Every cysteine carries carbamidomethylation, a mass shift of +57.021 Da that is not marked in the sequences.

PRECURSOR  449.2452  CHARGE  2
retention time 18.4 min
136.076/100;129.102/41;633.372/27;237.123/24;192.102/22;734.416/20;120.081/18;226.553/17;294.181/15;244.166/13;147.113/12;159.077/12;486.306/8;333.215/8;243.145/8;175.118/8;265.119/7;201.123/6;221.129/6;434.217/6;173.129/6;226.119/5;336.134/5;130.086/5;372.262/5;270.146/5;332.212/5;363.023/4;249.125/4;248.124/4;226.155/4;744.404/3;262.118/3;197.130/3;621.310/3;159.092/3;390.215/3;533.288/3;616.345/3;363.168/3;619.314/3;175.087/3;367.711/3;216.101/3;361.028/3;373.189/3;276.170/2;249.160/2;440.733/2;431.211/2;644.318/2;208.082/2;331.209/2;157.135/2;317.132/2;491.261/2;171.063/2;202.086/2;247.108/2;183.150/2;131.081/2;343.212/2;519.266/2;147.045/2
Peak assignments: 120.08 immonium F | 129.10 y1-H2O | 130.09 y1-NH3 | 136.08 immonium Y | 147.11 y1 | 221.13 TF-CO internal | 226.16 y2-H2O | 237.12 a2 | 243.15 NK internal | 244.17 y2 | 247.11 b2-H2O | 249.13 TF internal | 262.12 FN internal | 265.12 b2 | 363.17 TFN internal | 367.71 y6++ | 372.26 y3 | 390.22 FNK internal | 440.73 precursor-NH3++ | 486.31 y4 | 491.26 TFNK internal | 616.35 y5-NH3 | 633.37 y5 | 734.42 y6
Likeliest peptide: YTFNKPK
Estimated confidence: firm
Modifications: none
Calculated mass: 896.4756 Da
Error: +0.3 ppm
Bonds covered: 6 of 6
Residues whose order the peaks leave open: none

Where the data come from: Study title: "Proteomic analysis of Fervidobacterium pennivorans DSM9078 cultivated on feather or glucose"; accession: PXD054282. The sample was sourced from Fervidobacterium pennivorans DSM 9078. The study asks which enzymes the thermophilic anaerobe Fervidobacterium pennivorans DSM 9078 uses to degrade chicken feather keratin. Cells were grown with feather or glucose as the sole carbon source, and both the cellular proteome and the exoproteome were analysed by label-free shotgun proteomics. Sample conditions: strain: DSM 9078; genome: CP003260. Digestion of the proteins employed trypsin. The peptides were measured on Orbitrap Exploris 480.